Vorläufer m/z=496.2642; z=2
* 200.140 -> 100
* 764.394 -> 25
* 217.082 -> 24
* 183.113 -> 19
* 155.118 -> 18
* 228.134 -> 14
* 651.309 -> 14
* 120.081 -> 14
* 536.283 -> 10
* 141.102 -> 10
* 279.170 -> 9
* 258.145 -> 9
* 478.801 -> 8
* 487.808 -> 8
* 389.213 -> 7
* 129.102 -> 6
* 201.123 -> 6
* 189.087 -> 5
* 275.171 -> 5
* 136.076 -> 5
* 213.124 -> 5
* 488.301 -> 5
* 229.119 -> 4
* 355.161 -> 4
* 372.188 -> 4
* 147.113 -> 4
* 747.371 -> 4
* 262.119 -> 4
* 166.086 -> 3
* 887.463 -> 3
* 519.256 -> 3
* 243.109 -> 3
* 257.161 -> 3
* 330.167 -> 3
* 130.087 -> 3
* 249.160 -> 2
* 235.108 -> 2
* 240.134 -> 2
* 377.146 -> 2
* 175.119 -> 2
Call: NILDFNQK
Posterior probability: 0.99
Close rivals: n/a
Molecular formula: C44H70N12O14; Monoisotopic mass: 990.5134 Da
Interpreted peaks: 120.081 immonium F, 129.102 y1-H2O, 130.087 y1-NH3, 147.113 y1, 200.140 a2, 201.123 int(LD-CO), 228.134 b2, 229.119 int(LD), 243.109 int(NQ), 257.161 y2-H2O, 258.145 y2-NH3, 262.119 int(FN), 275.171 y2, 372.188 y3-NH3, 377.146 int(DFN), 389.213 y3, 519.256 y4-NH3, 536.283 y4, 651.309 y5, 747.371 y6-NH3, 764.394 y6

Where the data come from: Peptides were generated by digestion with trypsin. Note that the data were acquired on Q Exactive HF with HCD fragmentation.